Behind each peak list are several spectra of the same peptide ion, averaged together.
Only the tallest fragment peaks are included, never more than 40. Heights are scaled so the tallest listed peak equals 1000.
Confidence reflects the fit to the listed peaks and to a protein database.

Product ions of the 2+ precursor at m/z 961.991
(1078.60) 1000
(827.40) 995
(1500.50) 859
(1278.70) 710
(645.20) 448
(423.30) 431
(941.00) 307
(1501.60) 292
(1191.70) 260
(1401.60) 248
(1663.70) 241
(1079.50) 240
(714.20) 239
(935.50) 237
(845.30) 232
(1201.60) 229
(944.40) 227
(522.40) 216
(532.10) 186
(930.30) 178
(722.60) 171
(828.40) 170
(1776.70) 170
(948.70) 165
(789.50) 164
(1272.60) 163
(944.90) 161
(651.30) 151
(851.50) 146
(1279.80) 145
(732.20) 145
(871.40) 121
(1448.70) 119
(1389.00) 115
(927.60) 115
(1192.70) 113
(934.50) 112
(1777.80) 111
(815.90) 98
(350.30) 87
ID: Q(pyro)AYEGLSILNEAEVYLK
Conf.: confident, 99%
Elemental formula: C88H135N19O29; Calculated monoisotopic mass: 1921.9673 Da; Bond coverage: 14 of 16; Protein: DnaJ homolog subfamily C member 7 homolog (SPBC543.02c, Q9HGM9); Position in protein: 101-117; Species: Schizosaccharomyces pombe; Stretches of unproven order: Q1-A2, L9-N10
Fragment ions:
(1078.60) 1000 = y(9)
(827.40) 995 = b(8)-H2O
(1500.50) 859 = b(14)
(1278.70) 710 = y(11)
(645.20) 448 = b(6)
(423.30) 431 = y(3)
(941.00) 307 = ?
(1501.60) 292 = b(14) M+1
(1191.70) 260 = y(10)
(1401.60) 248 = b(13)
(1663.70) 241 = b(15)
(1079.50) 240 = y(9) M+1
(714.20) 239 = b(7)-H2O
(935.50) 237 = ?
(845.30) 232 = b(8)
(1201.60) 229 = b(11)
(944.40) 227 = ?
(522.40) 216 = y(4)
(532.10) 186 = b(5)
(930.30) 178 = ?
(722.60) 171 = y(6)
(828.40) 170 = ?
(1776.70) 170 = b(16)
(948.70) 165 = ?
(789.50) 164 = y(14)++
(1272.60) 163 = b(12)
(944.90) 161 = ?
(651.30) 151 = y(5)
(851.50) 146 = y(7)
(1279.80) 145 = y(11) M+1
(732.20) 145 = b(7)
(871.40) 121 = y(15)++
(1448.70) 119 = y(13)
(1389.00) 115 = ?
(927.60) 115 = ?
(1192.70) 113 = y(10) M+1
(934.50) 112 = ?
(1777.80) 111 = b(16) M+1
(815.90) 98 = ?
(350.30) 87 = ?

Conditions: The sample was obtained from Schizosaccharomyces pombe. Acquired with CID fragmentation. Fragment masses are of low resolution, good to about 0.5 m/z.